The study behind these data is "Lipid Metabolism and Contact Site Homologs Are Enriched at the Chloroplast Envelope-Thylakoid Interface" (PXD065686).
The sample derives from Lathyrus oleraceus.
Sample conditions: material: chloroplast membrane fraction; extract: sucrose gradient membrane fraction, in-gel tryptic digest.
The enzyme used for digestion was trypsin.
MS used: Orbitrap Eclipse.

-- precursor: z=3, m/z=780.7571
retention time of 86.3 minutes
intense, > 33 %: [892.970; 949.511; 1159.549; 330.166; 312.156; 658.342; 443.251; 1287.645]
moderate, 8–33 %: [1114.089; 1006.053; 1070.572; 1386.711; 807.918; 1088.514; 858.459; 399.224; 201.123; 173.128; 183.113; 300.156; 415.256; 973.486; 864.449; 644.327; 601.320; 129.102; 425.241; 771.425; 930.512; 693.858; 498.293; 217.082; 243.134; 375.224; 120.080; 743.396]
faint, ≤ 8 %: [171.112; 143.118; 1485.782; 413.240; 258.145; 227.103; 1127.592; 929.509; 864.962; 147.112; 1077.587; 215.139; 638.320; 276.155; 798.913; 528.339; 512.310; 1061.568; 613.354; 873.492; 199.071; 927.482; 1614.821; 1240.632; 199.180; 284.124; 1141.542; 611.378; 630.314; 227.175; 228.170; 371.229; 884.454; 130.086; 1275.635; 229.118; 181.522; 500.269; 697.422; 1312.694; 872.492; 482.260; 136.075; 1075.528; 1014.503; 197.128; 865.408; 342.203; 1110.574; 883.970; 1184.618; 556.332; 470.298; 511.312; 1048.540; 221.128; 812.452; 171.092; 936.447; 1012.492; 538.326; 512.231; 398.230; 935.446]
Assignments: y1 = 147.112 | y2 = 276.155 | y3 = 375.224 | y5 = 601.320 | y6 = 658.342 | y7 = 771.425 | y8 = 858.459 | y9 = 973.486 | y10 = 1088.514 | y11 = 1159.549 | y12 = 1287.645 | y12(2+) = 644.327 | y13 = 1386.711 | y13(2+) = 693.858 | y14 = 1485.782 | y14(2+) = 743.396 | y15 = 1614.821 | y15(2+) = 807.918 | y17(2+) = 892.970 | y18(2+) = 949.511 | y19(2+) = 1006.053 | y20(2+) = 1070.572 | y21(2+) = 1114.089 | b2 = 201.123 | b3 = 330.166 | b4 = 443.251 | b5 = 556.332 | b6 = 613.354 | y1-H2O = 129.102 | y1-NH3 = 130.086 | y2-H2O = 258.145 | y11-H2O = 1141.542 | y15-H2O(2+) = 798.913 | y17-H2O(2+) = 883.970 | y17-NH3(2+) = 884.454 | y20-H2O(2+) = 1061.568 | b2-H2O = 183.113 | b3-H2O = 312.156 | b4-H2O = 425.241 | b5-H2O = 538.326 | a2 = 173.128 | a4 = 415.256 | a5 = 528.339 | int IG-CO = 143.118 | int IG = 171.112 | int SE-H2O = 199.071 | int LI-CO = 199.180 | int EL-CO = 215.139 | int SE = 217.082 | int PE = 227.103 | int LI = 227.175 | int VK = 228.170 | int EV = 229.118 | int EL = 243.134 | int GPE = 284.124 | int GIE = 300.156 | int IEV = 342.203 | int GIEV = 399.224 | int ELIG = 413.240
Sequence: LSELIGIEVVKADDSIGPEVEK, probability 99%
Molecular formula: C103H174N24O37
Calculated monoisotopic mass: 2339.2472 Da
Bonds covered: 20 of 21
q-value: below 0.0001
Taxon: Pisum sativum
Measured neutral mass: 2339.249 Da
Stretches of unproven order: P18-E19